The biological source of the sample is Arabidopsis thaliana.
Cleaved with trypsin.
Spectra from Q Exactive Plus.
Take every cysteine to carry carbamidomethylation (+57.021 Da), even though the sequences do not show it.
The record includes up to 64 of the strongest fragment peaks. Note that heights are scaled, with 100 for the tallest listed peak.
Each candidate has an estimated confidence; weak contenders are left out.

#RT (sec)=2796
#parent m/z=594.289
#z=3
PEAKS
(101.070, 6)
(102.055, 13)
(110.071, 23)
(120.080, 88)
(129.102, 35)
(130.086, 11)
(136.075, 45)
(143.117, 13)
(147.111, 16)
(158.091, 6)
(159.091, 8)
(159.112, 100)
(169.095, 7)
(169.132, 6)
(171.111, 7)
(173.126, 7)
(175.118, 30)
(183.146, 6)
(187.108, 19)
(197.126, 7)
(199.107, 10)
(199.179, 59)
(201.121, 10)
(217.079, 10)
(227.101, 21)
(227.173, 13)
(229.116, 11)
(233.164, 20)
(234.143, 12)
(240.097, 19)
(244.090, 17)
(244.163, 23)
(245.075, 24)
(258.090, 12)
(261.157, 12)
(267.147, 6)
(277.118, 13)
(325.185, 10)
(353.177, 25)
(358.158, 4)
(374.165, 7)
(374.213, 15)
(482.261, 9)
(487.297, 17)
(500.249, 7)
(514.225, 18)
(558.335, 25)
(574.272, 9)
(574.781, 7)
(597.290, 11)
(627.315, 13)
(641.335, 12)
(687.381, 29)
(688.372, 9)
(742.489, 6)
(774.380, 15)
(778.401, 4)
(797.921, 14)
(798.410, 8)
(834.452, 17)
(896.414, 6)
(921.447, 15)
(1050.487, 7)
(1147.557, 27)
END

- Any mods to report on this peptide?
  Nope.

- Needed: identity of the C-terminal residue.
  Arginine (R).

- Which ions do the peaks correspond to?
  175.12	y1 +R
627.32	y5
774.38	y6 +F
921.45	y7 +F
1050.49	y8 +E
574.27	y9²⁺ +P
227.17	b2 +LL
158.09	y1-NH3
199.18	a2
358.16	LDE internal
374.17	PEF internal
102.06	imm(E)
110.07	imm(H)
120.08	imm(F)
136.08	imm(Y)

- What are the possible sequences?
  * LLDEYPEFFISHDR (prob. 0.99)